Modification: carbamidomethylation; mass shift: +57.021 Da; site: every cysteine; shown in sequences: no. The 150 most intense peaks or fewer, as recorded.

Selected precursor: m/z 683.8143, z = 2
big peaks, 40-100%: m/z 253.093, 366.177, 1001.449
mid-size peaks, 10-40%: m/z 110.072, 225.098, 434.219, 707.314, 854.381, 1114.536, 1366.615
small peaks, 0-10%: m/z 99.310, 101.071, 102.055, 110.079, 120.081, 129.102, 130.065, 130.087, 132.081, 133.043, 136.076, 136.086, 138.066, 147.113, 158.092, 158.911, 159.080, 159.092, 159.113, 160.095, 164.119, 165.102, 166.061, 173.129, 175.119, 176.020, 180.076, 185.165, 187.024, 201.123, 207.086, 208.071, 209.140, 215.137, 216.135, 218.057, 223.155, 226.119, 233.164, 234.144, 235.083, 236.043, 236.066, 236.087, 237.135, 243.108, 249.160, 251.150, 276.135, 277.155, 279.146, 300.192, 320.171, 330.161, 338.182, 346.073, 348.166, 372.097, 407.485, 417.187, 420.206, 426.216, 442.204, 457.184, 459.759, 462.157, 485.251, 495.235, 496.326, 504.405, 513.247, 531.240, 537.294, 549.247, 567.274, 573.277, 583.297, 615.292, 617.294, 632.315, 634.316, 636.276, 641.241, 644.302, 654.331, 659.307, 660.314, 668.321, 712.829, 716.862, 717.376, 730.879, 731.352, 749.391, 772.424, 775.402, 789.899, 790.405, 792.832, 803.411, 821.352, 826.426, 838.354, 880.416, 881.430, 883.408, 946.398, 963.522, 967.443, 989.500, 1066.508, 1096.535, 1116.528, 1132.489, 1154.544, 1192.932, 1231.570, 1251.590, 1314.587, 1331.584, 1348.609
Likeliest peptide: DHLFFASDCVR [0.99]
Monoisotopic mass: 1365.6136 Da
Intensity explained: 76%
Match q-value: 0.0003
Protein: Uncharacterized protein (NEMVEDRAFT_v1g243534, A7S8C3)
Location: 131-141
Precursor neutral mass: 1365.614 Da
Peak annotations: imm H 110.072, imm F 120.081, imm C(cam) 133.043, y1-17 158.092, y1 175.119, internal HL-28 223.155, a2 225.098, b2-18 235.083, b2-18 M+1 236.087, internal HL 251.150, b2 253.093, a3 338.182, b3-18 348.166, b3 366.177, y3-17 417.187, y3 434.219, a4 485.251, b4-18 495.235, b4 513.247, y4-18 531.240, y4 549.247, y10-18^2 617.294, a5 632.315, y5 636.276, b5 660.314, y6 707.314, b6 731.352, y7 854.381, y8 1001.449, y9-18 1096.535, y9 1114.536, y10 1251.590, parent 1366.615

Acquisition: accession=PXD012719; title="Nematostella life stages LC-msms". This one is from Nematostella vectensis. The protein sample was treated with trypsin for digestion. The instrument was Q Exactive. Where isotope peaks gave a fragment's charge, it was converted to its singly charged m/z.